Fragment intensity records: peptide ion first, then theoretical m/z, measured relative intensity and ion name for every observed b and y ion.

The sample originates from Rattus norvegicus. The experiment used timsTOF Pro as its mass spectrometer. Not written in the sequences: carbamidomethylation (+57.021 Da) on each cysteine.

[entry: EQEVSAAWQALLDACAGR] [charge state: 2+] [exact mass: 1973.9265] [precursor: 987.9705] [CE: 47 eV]
644.29		100.0 b6
534.25		92.9 y5
463.21		80.4 y4
387.15		75.9 b3
649.27		73.2 y6
1213.58		72.3 b11
715.33		67.9 b7
486.22		63.4 b4
901.41		59.8 b8
1260.62		58.1 y11
1100.50		54.4 b10
1326.67		53.6 b12
303.18		50.0 y3
875.44		48.2 y8
1074.54		48.2 y10
573.25		43.8 b5
1402.69		40.2 y13
946.48		38.4 y9
1331.65		38.4 y12
1441.70		34.8 b13
762.36		23.2 y7
1489.72		21.4 y14
1029.46		9.8 b9

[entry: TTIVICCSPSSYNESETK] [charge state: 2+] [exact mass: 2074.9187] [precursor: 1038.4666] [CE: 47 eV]
415.26		100.0 b4
464.24		57.9 y4
688.37		54.6 b6
528.34		48.1 b5
316.19		42.2 b3
935.43		41.6 b8
1119.52		41.6 b10
707.32		37.3 y6
957.42		33.5 y8
1141.50		33.0 y10
1548.59		32.4 y13
848.40		30.8 b7
1044.45		30.3 y9
593.28		29.2 y5
1661.68		28.6 y14
870.38		25.4 y7
1388.56		24.9 y12
1228.53		19.5 y11

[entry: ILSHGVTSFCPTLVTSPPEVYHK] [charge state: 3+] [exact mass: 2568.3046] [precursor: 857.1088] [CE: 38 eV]
650.82		100.0 b12++
807.42		95.9 b15++
435.23		68.7 y7++
708.40		68.0 b7
1057.53		60.5 y9
284.17		56.4 y2
756.90		55.8 b14++
869.45		51.7 y7
942.50		51.0 b9
546.30		49.0 y4
478.75		46.9 y8++
1060.03		46.9 y19++
850.94		46.3 b16++
1102.54		46.3 b10
956.48		44.2 y8
734.40		40.8 y13++
707.36		39.5 b13++
551.77		38.1 b10++
814.41		38.1 y14++
795.44		36.7 b8
635.35		34.7 y11++
607.36		33.3 b6
1300.64		33.3 b12
1156.60		32.0 y10
899.46		31.3 b17++
1269.68		30.6 y11
675.35		29.9 y5
447.24		27.9 y3
1467.78		27.9 y13
1700.87		27.2 b16
772.40		26.5 y6
1212.11		25.9 b22++
451.27		14.3 b4

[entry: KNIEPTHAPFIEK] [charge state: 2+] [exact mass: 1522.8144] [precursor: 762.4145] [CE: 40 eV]
633.36		100.0 y5
356.23		73.2 b3
1039.56		68.3 y9
485.27		54.9 b4
704.40		51.2 y6
891.47		48.8 b8
988.52		42.7 b9
1168.60		31.7 y10
1135.59		30.5 b10
1377.72		13.4 b12

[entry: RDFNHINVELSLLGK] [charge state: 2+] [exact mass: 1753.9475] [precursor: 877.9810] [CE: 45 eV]
630.42		100.0 y6
670.31		71.9 b5
517.33		54.4 y5
1125.54		50.9 b9
759.46		46.5 y7
972.57		44.7 y9
783.39		36.8 b6

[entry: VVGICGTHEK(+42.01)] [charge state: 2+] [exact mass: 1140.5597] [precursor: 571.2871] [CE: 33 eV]
943.43		100.0 y8
773.32		90.4 y6
369.25		64.4 b4
256.17		57.7 b3
613.29		38.5 y5
455.22		35.6 y3
318.17		34.6 y2
687.35		31.7 b7
886.41		26.0 y7
556.27		20.2 y4
1042.50		5.3 y9

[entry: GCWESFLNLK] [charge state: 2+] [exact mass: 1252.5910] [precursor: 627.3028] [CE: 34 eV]
487.32		100.0 y4
721.42		90.5 y6
850.47		90.5 y7
374.24		83.2 y3
634.39		72.6 y5
1036.55		69.5 y8
533.18		64.2 b4
404.14		25.3 b3
767.28		11.6 b6

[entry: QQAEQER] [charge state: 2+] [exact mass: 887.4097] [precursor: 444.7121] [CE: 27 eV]
561.26		100.0 y4
304.16		38.3 y2
714.31		32.7 b6
760.36		26.2 y6
432.22		25.4 y3
632.30		21.0 y5